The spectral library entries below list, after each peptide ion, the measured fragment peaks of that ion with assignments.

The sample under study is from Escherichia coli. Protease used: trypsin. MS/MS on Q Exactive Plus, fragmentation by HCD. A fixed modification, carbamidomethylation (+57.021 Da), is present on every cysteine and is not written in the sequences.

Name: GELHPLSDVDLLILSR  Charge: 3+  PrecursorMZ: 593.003
129.102	3	?
136.076	2	?
143.117	3	?
147.113	1	?
149.045	3	?
157.134	6	?
159.077	1	a2
171.112	3	?
175.119	5	y1
183.149	7	?
199.181	4	?
201.123	3	?
211.144	3	?
221.084	12	?
225.043	1	?
227.176	3	?
239.095	6	?
245.125	2	y2-NH3
262.151	7	y2
266.999	3	?
281.051	8	?
282.181	1	?
285.010	20	?
299.062	11	?
344.979	1	?
355.070	100	?
375.236	15	y3
395.266	1	?
400.984	1	?
409.217	1	a4
415.038	3	?
419.000	1	?
437.216	4	b4
488.319	29	y4
488.390	1	?
532.259	1	b10++
601.403	20	y5
627.302	3	int. PLSDVD
714.489	3	y6
734.390	1	b7
773.447	1	?
829.514	4	y7
849.409	6	b8
974.477	3	?
975.496	1	?
1063.503	13	b10
1153.560	1	?
1176.587	8	b11
1289.674	3	b12
Reliability: fairly high

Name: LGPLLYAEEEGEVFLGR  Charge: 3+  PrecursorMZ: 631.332
130.049	7	?
136.076	11	imm. Y
141.064	3	?
154.984	2	?
155.081	4	int. GP
158.092	3	y1-NH3
159.076	3	int. EG-CO
162.033	1	?
169.059	2	int. EG-H2O
170.044	3	?
173.091	5	int. AE-CO
175.119	16	y1
183.148	7	int. PL-CO
187.071	18	int. EG
187.107	7	?
187.143	2	?
201.086	9	int. AE
207.112	3	int. YA-CO
209.101	2	?
211.145	3	int. PL
215.101	6	?
219.149	7	int. VF-CO
228.170	1	?
231.096	1	int. EE-CO
232.140	34	y2
233.165	3	?
235.107	8	int. YA
239.174	2	?
240.171	2	a3
241.081	8	int. EE-H2O
246.648	2	y4++
247.144	7	int. VF
259.091	13	int. EE
268.165	13	b3
286.138	2	int. GEV
296.183	3	y5++
298.102	3	int. EEG-H2O
316.114	3	int. EEG
317.222	1	?
324.227	2	int. PLL
328.191	9	?
329.190	2	?
330.129	3	int. AEE
336.228	2	?
345.223	44	y3
348.191	2	int. LYA
351.164	2	?
353.254	16	a4
364.148	2	int. YAE
370.121	2	?
381.248	13	b4
421.168	2	?
427.147	2	?
449.312	7	?
456.427	2	?
457.255	2	?
459.172	2	int. AEEE
466.338	13	a5
475.268	2	y4-NH3
492.292	100	y4
494.337	13	b5
499.291	2	?
516.315	3	?
538.180	2	?
544.315	6	?
570.334	2	?
591.362	52	y5
612.379	2	?
615.350	3	?
629.402	8	a6
657.397	12	b6
701.451	2	?
705.400	3	?
720.403	14	y6
728.430	8	b7
744.395	2	?
777.425	49	y7
817.463	2	?
818.483	2	?
820.487	3	?
821.491	5	?
857.477	6	b8
888.456	3	y8-H2O
906.466	15	y8
934.576	3	?
935.559	2	?
986.526	4	b9
1015.562	3	?
1017.500	2	y9-H2O
1035.500	11	y9
1115.564	6	b10
1164.548	2	y10
1172.571	3	b11
1235.583	2	y11
1301.618	9	b12
1677.009	2	?
Reliability: high

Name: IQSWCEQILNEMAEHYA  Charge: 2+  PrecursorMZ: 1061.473
158.112	7	?
163.100	8	?
199.073	8	?
216.098	8	int. QS
225.123	32	b2-NH3
242.149	100	b2
246.124	9	int. SW-CO
274.119	11	int. SW
274.690	7	?
290.081	15	int. CE
301.130	18	int. HY
311.171	34	b3-H2O
329.181	50	b3
357.251	9	?
375.795	8	?
390.177	59	y3
418.140	18	int. CEQ
487.268	10	?
497.255	17	b4-H2O
519.219	13	y4
531.228	10	?
590.256	46	y5
665.820	9	?
712.270	12	?
721.301	38	y6
786.318	11	b6-H2O
804.328	18	b6
850.345	31	y7
915.376	9	b7-NH3
932.378	8	b7
964.385	74	y8
988.406	10	?
1027.440	9	?
1077.459	88	y9
1190.549	16	y10
1301.612	10	?
1318.612	37	y11
1447.642	40	y12
1533.697	10	?
1607.668	53	y13
1793.729	13	y14
1880.769	52	y15
Reliability: high

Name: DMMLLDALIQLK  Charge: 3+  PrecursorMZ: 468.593
104.053	17	imm. M
110.072	5	?
120.081	7	?
129.102	21	y1-H2O
136.076	5	?
147.047	3	?
147.113	7	y1
153.065	5	?
157.133	7	?
159.077	5	?
169.941	3	?
171.076	42	?
172.115	7	?
199.180	8	int. LL-CO
214.157	4	?
217.106	13	?
217.137	25	int. ML-CO
219.079	59	a2
225.122	4	?
227.175	7	int. LL
229.119	4	int. LD
242.149	28	int. IQ
245.132	17	int. ML
247.074	39	b2
260.197	26	y2
307.715	4	y5++
333.090	5	?
342.202	7	int. LLD
355.232	14	int. LIQ
370.245	17	y3-H2O
371.228	20	y3-NH3
378.114	60	b3
388.254	30	y3
403.426	3	?
413.239	5	int. LLDA
433.206	4	?
444.219	4	?
491.198	22	b4
501.338	100	y4
591.293	4	?
614.422	34	y5
677.265	4	?
685.456	21	y6
791.348	4	?
794.225	4	?
800.490	22	y7
913.561	13	y8
1217.835	4	?
Reliability: high

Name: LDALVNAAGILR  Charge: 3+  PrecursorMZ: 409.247
86.093	1	?
86.097	67	imm. L/I
87.056	13	imm. N
88.040	1	imm. D
91.071	1	?
94.783	1	?
96.081	1	?
96.816	2	?
96.822	6	?
101.060	7	?
102.056	2	?
104.053	5	?
110.072	5	?
112.087	1	imm. R-NH3
113.071	1	?
115.087	5	int. AA-CO
120.081	7	?
124.402	1	?
128.237	1	?
129.066	2	int. AG
129.102	6	?
130.086	2	?
136.076	3	?
141.066	5	?
141.103	2	?
143.082	1	int. AA
143.118	6	?
147.113	1	?
154.620	1	?
155.118	2	?
156.114	1	?
157.134	6	int. AL-CO
158.092	8	y1-NH3
169.098	5	?
175.119	38	y1
176.684	1	?
183.113	5	?
185.129	2	int. AL
185.164	10	?
186.088	2	int. NA
187.071	3	int. DA
187.146	1	?
201.123	5	a2
201.148	2	y3++
209.052	1	?
211.143	1	?
213.159	2	?
214.119	2	int. VN
220.577	1	?
229.117	15	b2
240.135	3	?
242.656	1	?
255.135	2	?
256.658	2	?
268.166	3	?
271.176	10	y2-NH3
284.197	2	int. ALV
285.156	3	int. VNA
288.203	22	y2
300.155	25	b3
304.162	7	?
328.189	1	?
339.201	2	?
349.199	2	y7-NH3++
367.236	1	?
385.247	6	a4
392.194	5	?
399.224	7	int. DALV
401.285	9	y3
413.238	16	b4
433.206	5	?
441.280	3	y4-NH3
458.243	2	?
458.259	2	?
458.308	100	y4
458.375	2	?
469.281	1	?
512.309	5	b5
529.344	36	y5
546.284	2	?
600.382	16	y6
609.322	3	b6-NH3
626.349	11	b6
677.326	1	?
697.389	9	b7
714.429	10	y7
748.362	2	?
813.488	2	y8
Reliability: high

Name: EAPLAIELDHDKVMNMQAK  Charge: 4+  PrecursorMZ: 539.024
155.081	45	?
157.122	3	?
157.134	68	int. LA-CO
171.112	3	?
173.092	31	a2
175.119	9	?
183.076	19	b2-H2O
183.149	100	int. PL-CO
185.128	27	int. LA
187.144	3	?
197.092	7	?
199.181	9	?
200.139	7	y2-H2O
201.087	12	b2
201.124	28	y2-NH3
203.066	4	?
211.144	40	int. PL
215.139	14	int. IE-CO
218.149	12	y2
227.176	6	?
229.117	12	int. LD
243.133	13	int. IE
253.094	7	int. DH
260.108	3	int. MQ
280.129	35	b3-H2O
282.181	27	int. APL
283.181	3	?
288.204	3	?
314.171	8	int. AIE
328.197	3	y3-H2O
329.183	7	y3-NH3
331.143	4	int. MQA
344.157	3	?
346.209	6	y3
365.218	10	?
367.272	6	?
393.212	16	b4-H2O
395.266	3	int. PLAI
401.200	9	y10+++
411.229	3	b4
412.223	4	?
451.265	3	?
464.248	3	b5-H2O
475.248	3	y8++
477.245	13	y4
484.748	3	?
485.000	7	?
489.003	59	y17++++
489.254	58	y17++++ isotope
500.799	4	?
514.583	7	?
520.251	10	y13+++
524.309	7	int. PLAIE
529.793	4	?
532.768	7	y9++
542.277	4	?
557.944	21	y14+++
573.299	7	?
575.305	3	?
576.288	4	?
581.311	3	?
581.621	21	y15+++
591.289	19	y5
601.292	31	y10++
616.339	3	?
617.345	4	?
619.321	3	y16+++
619.652	8	?
620.353	34	?
633.346	3	?
644.352	7	?
645.343	8	?
651.667	11	y17+++
658.803	21	y11++
694.875	8	?
695.338	6	?
706.841	8	y12-NH3++
715.349	33	y12++
720.331	3	?
722.333	27	y6
733.437	13	?
738.344	4	?
760.444	4	?
762.360	3	?
770.866	26	y13-H2O++
771.357	16	y13-NH3++
779.869	70	y13++
821.402	18	y7
827.390	3	?
827.904	3	y14-NH3++
834.490	3	?
836.412	26	y14++
848.409	7	?
862.923	6	y15-H2O++
871.928	32	y15++
922.463	3	?
928.470	12	y16++
949.495	11	y8
1064.529	10	y9
1201.584	3	y10
Reliability: high